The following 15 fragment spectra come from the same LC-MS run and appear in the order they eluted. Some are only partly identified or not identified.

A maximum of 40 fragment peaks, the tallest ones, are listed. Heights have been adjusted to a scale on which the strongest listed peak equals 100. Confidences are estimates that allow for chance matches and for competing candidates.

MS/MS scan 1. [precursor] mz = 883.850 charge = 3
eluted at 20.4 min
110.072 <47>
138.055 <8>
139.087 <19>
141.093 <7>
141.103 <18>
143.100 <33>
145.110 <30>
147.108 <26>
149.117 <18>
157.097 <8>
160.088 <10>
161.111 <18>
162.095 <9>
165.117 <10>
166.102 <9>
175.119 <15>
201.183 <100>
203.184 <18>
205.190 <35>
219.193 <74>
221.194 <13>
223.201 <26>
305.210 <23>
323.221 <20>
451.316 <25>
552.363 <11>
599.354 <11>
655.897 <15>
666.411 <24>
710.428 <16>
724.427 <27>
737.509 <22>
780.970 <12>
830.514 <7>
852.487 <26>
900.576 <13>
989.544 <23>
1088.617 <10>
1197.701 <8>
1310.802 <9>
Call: [+304.2054]-K[+304.2054]YPAELHLVHWNTK[+304.2054] as its M+1 isotope
Assignment confidence: 99%
Mods: an iTRAQ 8-plex tag on the N-terminus, an iTRAQ 8-plex tag on K1 and an iTRAQ 8-plex tag on K14
Backbone bonds with an ion: 11 of 13
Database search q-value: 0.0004
From protein: Carbonic anhydrase (A0A3Q1FGY0)
Peak labels: 110.072 imm H; 724.427 b7(2+); 852.487 y4; 451.316 y1; 666.411 y3; 989.544 y5; 305.210 whole tag; 737.509 b1; 655.897 b6(2+); 900.576 b2; 780.970 b8(2+); 552.363 y2; 599.354 b5(2+); 1088.617 y6; 1310.802 b6; 1197.701 b5; 830.514 b9(2+)

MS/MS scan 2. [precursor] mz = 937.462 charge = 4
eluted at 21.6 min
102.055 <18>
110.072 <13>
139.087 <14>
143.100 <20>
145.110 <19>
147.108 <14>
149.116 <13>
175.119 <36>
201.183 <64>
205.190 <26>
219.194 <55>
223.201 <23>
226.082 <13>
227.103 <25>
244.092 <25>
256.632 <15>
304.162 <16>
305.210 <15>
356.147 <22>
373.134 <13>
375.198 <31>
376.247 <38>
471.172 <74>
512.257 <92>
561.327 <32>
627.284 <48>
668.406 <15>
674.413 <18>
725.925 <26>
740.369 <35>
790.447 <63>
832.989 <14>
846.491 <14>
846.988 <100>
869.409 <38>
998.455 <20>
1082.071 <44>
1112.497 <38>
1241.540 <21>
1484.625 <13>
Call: [+304.2054]-AGQLTQK[+304.2054]DELPEEDVNEENEEIDHAER as its M+1 isotope
Assignment confidence: 99%
Mods: an iTRAQ 8-plex tag on the N-terminus and an iTRAQ 8-plex tag on K7
Backbone bonds with an ion: 19 of 26
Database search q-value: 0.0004
Peak labels: 846.988 b10(2+); 512.257 y4; 471.172 internal PEED; 790.447 b9(2+); 627.284 y5; 1082.071 b14(2+); 376.247 b1; 869.409 y7; 1112.497 y9; 175.119 y1; 740.369 y6; 561.327 b3; 375.198 y3; 725.925 b8(2+); 244.092 internal NE; 227.103 internal PE; 356.147 internal PEE; 1241.540 y10; 998.455 y8; 102.055 imm E; 674.413 b4; 304.162 y2; 305.210 whole tag; 668.406 b7(2+); 256.632 y4(2+); 373.134 internal NEE; 1484.625 y12; 226.082 internal NE-H2O; 110.072 imm H

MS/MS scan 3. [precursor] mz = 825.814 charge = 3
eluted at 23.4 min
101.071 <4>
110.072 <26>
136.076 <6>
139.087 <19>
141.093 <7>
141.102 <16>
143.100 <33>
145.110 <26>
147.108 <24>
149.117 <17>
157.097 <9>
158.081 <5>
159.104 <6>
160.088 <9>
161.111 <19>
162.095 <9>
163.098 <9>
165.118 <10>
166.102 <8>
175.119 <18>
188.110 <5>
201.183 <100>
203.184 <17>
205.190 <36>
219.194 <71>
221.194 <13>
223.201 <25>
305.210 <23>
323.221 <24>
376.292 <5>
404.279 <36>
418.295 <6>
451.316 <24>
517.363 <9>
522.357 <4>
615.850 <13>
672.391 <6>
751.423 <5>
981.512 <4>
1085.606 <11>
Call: [+304.2054]-VISSIEQK[+304.2054]TEGNEK[+304.2054] as its M+1 isotope
Assignment confidence: 80%
Peak labels: 404.279 b1; 451.316 y1; 305.210 whole tag; 517.363 b2; 751.423 y4; 101.071 imm Q; 981.512 y6

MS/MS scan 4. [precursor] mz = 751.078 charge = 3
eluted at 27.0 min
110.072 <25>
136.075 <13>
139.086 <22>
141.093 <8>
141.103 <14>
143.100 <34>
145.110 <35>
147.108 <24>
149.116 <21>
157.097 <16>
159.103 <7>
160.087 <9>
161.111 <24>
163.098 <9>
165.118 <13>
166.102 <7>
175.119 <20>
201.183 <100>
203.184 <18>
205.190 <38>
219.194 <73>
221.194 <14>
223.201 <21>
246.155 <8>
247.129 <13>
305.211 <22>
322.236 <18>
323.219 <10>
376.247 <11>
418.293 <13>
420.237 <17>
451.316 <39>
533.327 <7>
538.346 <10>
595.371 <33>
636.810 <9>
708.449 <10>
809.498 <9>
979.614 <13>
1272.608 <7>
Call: [+304.2054]-DREGFFTN[+0.9840]GLTLGSK[+304.2054]
Assignment confidence: 90%
Mods: an iTRAQ 8-plex tag on the N-terminus, deamidation on N8 and an iTRAQ 8-plex tag on K15
Backbone bonds with an ion: 7 of 14
From protein: Profilin (A0A3Q1EZ21)
Peak labels: 451.316 y1; 595.371 y3; 305.211 whole tag; 420.237 b1; 979.614 y7; 538.346 y2; 708.449 y4; 636.810 b8(2+); 809.498 y5; 1272.608 b8

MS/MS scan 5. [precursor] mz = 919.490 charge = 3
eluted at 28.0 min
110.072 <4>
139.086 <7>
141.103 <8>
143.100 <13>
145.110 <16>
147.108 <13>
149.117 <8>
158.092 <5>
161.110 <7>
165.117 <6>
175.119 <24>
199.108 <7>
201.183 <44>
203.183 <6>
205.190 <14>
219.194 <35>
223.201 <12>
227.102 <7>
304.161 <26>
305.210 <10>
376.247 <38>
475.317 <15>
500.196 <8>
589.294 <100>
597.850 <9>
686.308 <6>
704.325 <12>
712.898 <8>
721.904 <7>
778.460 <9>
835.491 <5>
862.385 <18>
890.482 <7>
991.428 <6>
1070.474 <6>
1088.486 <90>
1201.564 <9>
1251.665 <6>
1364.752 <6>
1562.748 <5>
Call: [+304.2054]-AVGK[+304.2054]DDFTLIPEGTN[+0.9840]GVEER
Assignment confidence: 98%
Mods: an iTRAQ 8-plex tag on the N-terminus, an iTRAQ 8-plex tag on K4 and deamidation on N15
Backbone bonds with an ion: 12 of 19
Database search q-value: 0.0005
Peak labels: 589.294 y5; 1088.486 y10; 376.247 b1; 304.161 y2; 175.119 y1; 862.385 y8; 475.317 b2; 704.325 y6; 305.210 whole tag; 778.460 b9(2+); 597.850 b6(2+); 1201.564 y11; 500.196 internal PEGTN[+0.9840]; 712.898 b8-H2O(2+); 227.102 internal PE; 721.904 b8(2+); 199.108 internal PE-CO; 1070.474 y10-H2O; 991.428 y9; 686.308 y6-H2O; 158.092 y1-NH3; 1562.748 y14

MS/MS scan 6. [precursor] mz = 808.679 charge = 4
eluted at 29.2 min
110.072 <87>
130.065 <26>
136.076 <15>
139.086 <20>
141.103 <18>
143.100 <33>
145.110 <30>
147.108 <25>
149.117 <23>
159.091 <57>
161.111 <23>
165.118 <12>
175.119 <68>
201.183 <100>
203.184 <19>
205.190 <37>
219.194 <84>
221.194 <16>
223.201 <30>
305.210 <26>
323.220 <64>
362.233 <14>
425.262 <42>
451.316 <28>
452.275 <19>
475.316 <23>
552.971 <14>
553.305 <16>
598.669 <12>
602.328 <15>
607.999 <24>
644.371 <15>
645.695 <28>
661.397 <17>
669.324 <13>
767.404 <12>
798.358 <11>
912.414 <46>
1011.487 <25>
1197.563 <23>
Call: [+304.2054]-GIWHNDNK[+304.2054]TFLVWVNEEDHLR as its M+1 isotope
Assignment confidence: 90%
Could also be: [+304.2054]-GIWHN[+0.9840]DNK[+304.2054]TFLVWVNEEDHLR (confidence 5%)
Mods: an iTRAQ 8-plex tag on the N-terminus and an iTRAQ 8-plex tag on K8
Backbone bonds with an ion: 11 of 20
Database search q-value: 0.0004
Peak labels, taking the likeliest candidate: 110.072 imm H; 175.119 y1; 159.091 imm W; 912.414 y7; 425.262 y3; 645.695 b11(3+); 305.210 whole tag; 1011.487 y8; 607.999 b10(3+); 475.316 b2; 1197.563 y9; 661.397 b3; 362.233 b1; 669.324 y5

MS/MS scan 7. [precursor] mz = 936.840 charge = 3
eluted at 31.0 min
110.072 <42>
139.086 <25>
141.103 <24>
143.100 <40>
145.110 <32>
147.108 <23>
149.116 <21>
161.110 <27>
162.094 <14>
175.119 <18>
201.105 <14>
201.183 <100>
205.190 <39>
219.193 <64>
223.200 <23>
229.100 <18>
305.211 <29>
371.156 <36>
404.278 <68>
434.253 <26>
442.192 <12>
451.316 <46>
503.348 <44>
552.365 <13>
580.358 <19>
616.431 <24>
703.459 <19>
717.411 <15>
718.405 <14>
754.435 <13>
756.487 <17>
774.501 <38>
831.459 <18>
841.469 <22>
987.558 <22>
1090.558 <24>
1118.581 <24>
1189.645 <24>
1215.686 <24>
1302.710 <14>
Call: [+304.2054]-VVISAPSADAPMFVMGVNHEK[+304.2054] as its M+1 isotope
Assignment confidence: 99%
Mods: an iTRAQ 8-plex tag on the N-terminus and an iTRAQ 8-plex tag on K21
Backbone bonds with an ion: 12 of 20
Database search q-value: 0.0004
Peak labels: 404.278 b1; 451.316 y1; 503.348 b2; 110.072 imm H; 774.501 b5; 371.156 internal PSAD; 305.211 whole tag; 616.431 b3; 1118.581 y7; 1215.686 b10; 987.558 y6; 703.459 b4; 580.358 y2; 831.459 y4; 756.487 b5-H2O; 717.411 y3; 442.192 internal PSADA

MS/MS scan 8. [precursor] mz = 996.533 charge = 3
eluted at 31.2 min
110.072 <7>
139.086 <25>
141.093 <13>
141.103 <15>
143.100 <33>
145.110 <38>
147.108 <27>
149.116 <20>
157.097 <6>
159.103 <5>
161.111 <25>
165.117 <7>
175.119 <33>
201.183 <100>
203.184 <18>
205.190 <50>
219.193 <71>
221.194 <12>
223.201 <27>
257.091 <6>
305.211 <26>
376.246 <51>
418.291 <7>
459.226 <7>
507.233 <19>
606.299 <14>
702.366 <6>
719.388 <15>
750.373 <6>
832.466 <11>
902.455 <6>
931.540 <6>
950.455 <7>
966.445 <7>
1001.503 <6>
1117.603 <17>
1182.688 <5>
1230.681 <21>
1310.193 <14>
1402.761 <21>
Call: [+304.2054]-AM[+15.9949]QDAEVSK[+304.2054]GDIGEVLLVGGMSR as its M+1 isotope
Assignment confidence: 99%
Mods: an iTRAQ 8-plex tag on the N-terminus, oxidation on M2 and an iTRAQ 8-plex tag on K9
Backbone bonds with an ion: 10 of 22
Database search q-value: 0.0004
From protein: Heat shock protein 9 (A0A3Q1F587)
Peak labels: 376.246 b1; 175.119 y1; 305.211 whole tag; 1230.681 y12; 507.233 y5; 1117.603 y11; 719.388 y7; 606.299 y6; 832.466 y8; 966.445 b6; 931.540 y9; 902.455 b6-CH4SO; 702.366 y7-NH3

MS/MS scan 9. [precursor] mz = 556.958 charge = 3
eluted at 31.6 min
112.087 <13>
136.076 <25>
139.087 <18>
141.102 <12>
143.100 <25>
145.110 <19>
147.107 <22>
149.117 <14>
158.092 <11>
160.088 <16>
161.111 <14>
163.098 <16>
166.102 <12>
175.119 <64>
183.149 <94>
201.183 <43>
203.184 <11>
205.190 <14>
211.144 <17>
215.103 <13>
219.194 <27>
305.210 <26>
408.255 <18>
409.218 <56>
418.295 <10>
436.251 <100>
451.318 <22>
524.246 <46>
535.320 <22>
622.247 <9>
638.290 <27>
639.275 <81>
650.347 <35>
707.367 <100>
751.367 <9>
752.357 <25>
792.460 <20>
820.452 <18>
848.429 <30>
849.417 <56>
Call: [+304.2054]-MVDGLPIN[+0.9840]DFSR
Assignment confidence: 98%
Mods: an iTRAQ 8-plex tag on the N-terminus and deamidation on N8
Backbone bonds with an ion: 10 of 11
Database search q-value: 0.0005
Peak labels: 707.367 b4; 436.251 b1; 183.149 internal LP-CO; 639.275 y5; 175.119 y1; 409.218 y3; 849.417 y7; 524.246 y4; 650.347 b3; 305.210 whole tag; 752.357 y6; 535.320 b2; 792.460 a5; 820.452 b5; 408.255 a1; 211.144 internal LP; 112.087 imm R-NH3; 215.103 internal VD; 158.092 y1-NH3; 622.247 y5-NH3

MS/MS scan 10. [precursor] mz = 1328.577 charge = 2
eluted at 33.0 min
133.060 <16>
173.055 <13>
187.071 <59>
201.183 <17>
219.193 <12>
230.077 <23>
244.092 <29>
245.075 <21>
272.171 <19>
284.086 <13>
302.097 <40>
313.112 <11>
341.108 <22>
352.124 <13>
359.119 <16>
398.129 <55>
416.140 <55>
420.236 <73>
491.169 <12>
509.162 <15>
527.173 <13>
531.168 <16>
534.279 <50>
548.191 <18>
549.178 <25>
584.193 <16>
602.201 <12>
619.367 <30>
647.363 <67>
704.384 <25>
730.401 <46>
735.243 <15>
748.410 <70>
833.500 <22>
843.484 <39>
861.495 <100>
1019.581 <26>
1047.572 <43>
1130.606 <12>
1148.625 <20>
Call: [+304.2054]-DNLTLWTSEN[+0.9840]QADEGEGGDGEN
Assignment confidence: 45%
Could also be: [+304.2054]-DNLTLWTSENQ[+0.9840]ADEGEGGDGEN (confidence 15%); [+304.2054]-DNLTLWTSENQADEGEGGDGEN as its M+1 isotope (confidence 15%)
Peak labels, taking the likeliest candidate: 861.495 b5; 420.236 b1; 748.410 b4; 647.363 b3; 187.071 internal AD; 416.140 y4-H2O; 534.279 b2; 730.401 b4-H2O; 1047.572 b6; 302.097 y3-NH3; 843.484 b5-H2O; 619.367 a3; 244.092 y2-H2O; 1019.581 a6; 230.077 internal GGD; 833.500 a5; 245.075 y2-NH3; 1148.625 b7; 548.191 y6; 359.119 internal EGGD; 133.060 y1; 531.168 y6-NH3; 173.055 internal GD; 1130.606 b7-H2O; 491.169 y5

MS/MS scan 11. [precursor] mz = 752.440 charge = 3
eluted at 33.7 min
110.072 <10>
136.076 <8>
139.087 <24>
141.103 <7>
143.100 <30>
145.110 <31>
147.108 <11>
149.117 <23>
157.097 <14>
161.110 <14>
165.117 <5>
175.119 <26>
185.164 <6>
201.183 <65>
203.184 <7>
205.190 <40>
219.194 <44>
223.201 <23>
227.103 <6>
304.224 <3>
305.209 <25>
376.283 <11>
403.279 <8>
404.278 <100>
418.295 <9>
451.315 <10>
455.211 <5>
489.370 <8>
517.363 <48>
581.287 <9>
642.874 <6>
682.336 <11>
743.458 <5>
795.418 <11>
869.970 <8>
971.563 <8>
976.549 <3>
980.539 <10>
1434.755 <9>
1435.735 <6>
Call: [+304.2054]-VIPELN[+0.9840]GK[+304.2054]LTGMAFR
Assignment confidence: 90%
Mods: an iTRAQ 8-plex tag on the N-terminus, deamidation on N6 and an iTRAQ 8-plex tag on K8
Backbone bonds with an ion: 8 of 14
Peak labels: 404.278 b1; 517.363 b2; 175.119 y1; 305.209 whole tag; 682.336 y6; 376.283 a1; 795.418 y7; 581.287 y5; 869.970 y13(2+); 971.563 b6; 489.370 a2; 642.874 y9(2+); 743.458 b4; 455.211 internal PELN[+0.9840]

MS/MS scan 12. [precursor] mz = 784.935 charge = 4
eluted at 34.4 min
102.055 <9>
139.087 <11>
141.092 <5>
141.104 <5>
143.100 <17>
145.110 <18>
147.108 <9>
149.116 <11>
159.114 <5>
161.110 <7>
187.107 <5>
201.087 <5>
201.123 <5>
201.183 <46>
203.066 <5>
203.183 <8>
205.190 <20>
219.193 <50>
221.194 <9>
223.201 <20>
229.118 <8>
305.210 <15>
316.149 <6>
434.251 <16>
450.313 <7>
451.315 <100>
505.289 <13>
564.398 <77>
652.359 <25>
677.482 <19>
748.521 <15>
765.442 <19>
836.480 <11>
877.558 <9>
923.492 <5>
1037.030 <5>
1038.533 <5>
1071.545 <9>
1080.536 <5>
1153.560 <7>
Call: [+304.2054]-EAFLASDDK[+304.2054]GDSLDSVEALIK[+304.2054] as its M+1 isotope
Assignment confidence: 99%
Mods: an iTRAQ 8-plex tag on the N-terminus, an iTRAQ 8-plex tag on K9 and an iTRAQ 8-plex tag on K21
Backbone bonds with an ion: 14 of 20
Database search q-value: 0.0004
From protein: Spectrin alpha chain, non-erythrocytic 1 (A0A3Q1EVZ1)
Peak labels: 451.315 y1; 564.398 y2; 652.359 b3; 677.482 y3; 765.442 b4; 434.251 b1; 305.210 whole tag; 748.521 y4; 505.289 b2; 836.480 b5; 1071.545 b15-H2O(2+); 102.055 imm E; 877.558 y5; 229.118 internal LD; 1153.560 b8; 316.149 internal DSL; 1037.030 b14(2+); 201.087 internal EA; 1080.536 b15(2+); 1038.533 b7; 203.066 internal SD; 201.123 internal SL; 187.107 internal SV

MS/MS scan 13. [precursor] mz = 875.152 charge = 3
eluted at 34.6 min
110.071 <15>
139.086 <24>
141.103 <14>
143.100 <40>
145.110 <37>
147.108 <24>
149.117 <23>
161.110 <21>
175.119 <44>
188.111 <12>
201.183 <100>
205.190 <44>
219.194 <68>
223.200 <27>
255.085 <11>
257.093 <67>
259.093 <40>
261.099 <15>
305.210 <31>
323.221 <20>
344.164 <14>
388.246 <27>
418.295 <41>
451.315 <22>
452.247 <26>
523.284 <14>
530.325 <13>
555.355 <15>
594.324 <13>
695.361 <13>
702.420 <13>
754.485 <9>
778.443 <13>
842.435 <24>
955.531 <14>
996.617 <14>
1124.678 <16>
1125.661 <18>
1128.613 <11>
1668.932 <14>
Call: [+304.2054]-M[+15.9949]AATFIGNSTAIQ[+0.9840]ELFK[+304.2054]R
Assignment confidence: 55%
Could also be: [+304.2054]-M[+15.9949]AATFIGN[+0.9840]STAIQELFK[+304.2054]R (confidence 30%); [+304.2054]-M[+15.9949]AATFIGNSTAIQELFK[+304.2054]R as its M+1 isotope (confidence 10%)
Peak labels, taking the likeliest candidate: 175.119 y1; 452.247 b1; 842.435 b5; 1125.661 y6; 1668.932 y12; 523.284 b2; 996.617 y5; 955.531 b6; 778.443 b5-CH4SO; 695.361 b4; 594.324 b3; 530.325 b3-CH4SO; 754.485 y3

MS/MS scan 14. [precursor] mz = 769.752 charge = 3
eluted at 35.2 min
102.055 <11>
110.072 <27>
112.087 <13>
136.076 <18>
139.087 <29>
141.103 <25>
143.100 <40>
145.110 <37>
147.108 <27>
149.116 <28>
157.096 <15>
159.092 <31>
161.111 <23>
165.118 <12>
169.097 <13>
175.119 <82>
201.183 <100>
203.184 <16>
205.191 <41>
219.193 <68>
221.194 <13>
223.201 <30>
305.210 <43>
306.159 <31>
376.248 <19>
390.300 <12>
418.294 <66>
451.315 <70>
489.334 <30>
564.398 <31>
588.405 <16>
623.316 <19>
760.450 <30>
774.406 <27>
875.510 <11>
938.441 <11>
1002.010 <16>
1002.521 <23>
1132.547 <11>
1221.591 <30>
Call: [+304.2054]-LAVGN[+0.9840]GLRPSVWEAFTER
Assignment confidence: 85%
Mods: an iTRAQ 8-plex tag on the N-terminus and deamidation on N5
Backbone bonds with an ion: 8 of 17
From protein: Arachidonate--CoA ligase (A0A3Q1FS66)
Peak labels: 175.119 y1; 418.294 b1; 159.092 imm W; 489.334 b2; 760.450 b5; 1221.591 y10; 774.406 y13(2+); 623.316 y5; 588.405 b3; 112.087 imm R-NH3; 390.300 a1; 938.441 y7; 102.055 imm E

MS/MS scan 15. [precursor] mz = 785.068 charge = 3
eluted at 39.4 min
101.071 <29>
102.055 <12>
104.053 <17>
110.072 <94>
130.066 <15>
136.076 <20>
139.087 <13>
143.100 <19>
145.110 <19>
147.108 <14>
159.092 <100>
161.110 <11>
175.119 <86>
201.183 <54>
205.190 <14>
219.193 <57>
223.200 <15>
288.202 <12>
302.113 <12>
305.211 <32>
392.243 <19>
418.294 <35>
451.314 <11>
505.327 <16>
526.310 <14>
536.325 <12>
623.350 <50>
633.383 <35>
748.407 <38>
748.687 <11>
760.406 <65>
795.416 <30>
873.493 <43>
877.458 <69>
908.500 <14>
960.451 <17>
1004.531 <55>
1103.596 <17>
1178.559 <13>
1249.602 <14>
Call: [+304.2054]-SLQDEWDAVMLHSFTLR as its M+1 isotope
Assignment confidence: 99%
Mods: an iTRAQ 8-plex tag on the N-terminus
Backbone bonds with an ion: 14 of 16
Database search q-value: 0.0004
Peak labels: 159.092 imm W; 110.072 imm H; 175.119 y1; 877.458 b5; 760.406 y6; 1004.531 y8; 623.350 y5; 873.493 y7; 748.407 b4; 633.383 b3; 305.211 whole tag; 101.071 imm Q; 392.243 b1; 104.053 imm M; 1103.596 y9; 505.327 b2; 1249.602 b8; 1178.559 b7; 536.325 y4; 302.113 internal WD; 288.202 y2; 102.055 imm E

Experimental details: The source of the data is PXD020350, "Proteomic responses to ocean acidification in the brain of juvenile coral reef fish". The sample analysed here came from Acanthochromis polyacanthus. Sample conditions: material: whole brain; time: juvenile, 5 weeks old; extract: protein, tryptic peptides, SCX fractionated; mixed channels: control and elevated CO2 (short-term, long-term, inter-generational) for sensitive and tolerant parental phenotypes. Digestion protease: trypsin. The instrument was Q Exactive HF.